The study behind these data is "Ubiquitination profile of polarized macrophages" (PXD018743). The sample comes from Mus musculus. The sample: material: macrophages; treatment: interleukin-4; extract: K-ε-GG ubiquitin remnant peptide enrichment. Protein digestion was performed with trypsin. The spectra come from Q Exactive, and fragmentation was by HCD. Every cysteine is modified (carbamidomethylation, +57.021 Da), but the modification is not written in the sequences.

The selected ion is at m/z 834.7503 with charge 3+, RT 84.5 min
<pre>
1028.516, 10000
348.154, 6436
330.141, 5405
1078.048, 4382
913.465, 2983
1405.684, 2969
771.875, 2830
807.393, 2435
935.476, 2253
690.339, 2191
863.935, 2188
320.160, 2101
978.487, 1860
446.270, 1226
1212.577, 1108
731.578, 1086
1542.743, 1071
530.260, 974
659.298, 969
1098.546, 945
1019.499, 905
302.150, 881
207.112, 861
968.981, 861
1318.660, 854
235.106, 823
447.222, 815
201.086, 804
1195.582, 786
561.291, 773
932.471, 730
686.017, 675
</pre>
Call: (ac)-ASFVTEVLAHSGSLEK(gg)EDLGTR
Assignment confidence: 99%
Chemical formula: C107H172N30O39
Error: -4.3 ppm
From protein: Centromere/kinetochore protein zw10 homolog (Zw10, O54692)
Residues: 2-23
Protein's organism: Mus musculus
Fragment ions: 201.086 -> b2, 207.112 -> int(SF-CO), 235.106 -> int(SF), 320.160 -> a3, 330.141 -> b3-H2O, 348.154 -> b3, 446.270 -> y4, 447.222 -> b4, 530.260 -> b5-H2O, 561.291 -> y5, 659.298 -> b6-H2O, 690.339 -> y6, 771.875 -> y13++, 807.393 -> y14++, 863.935 -> y15++, 913.465 -> y16++, 932.471 -> y7, 968.981 -> y17-H2O++, 1019.499 -> y18-H2O++, 1028.516 -> y18++, 1078.048 -> y19++, 1318.660 -> y11, 1405.684 -> y12, 1542.743 -> y13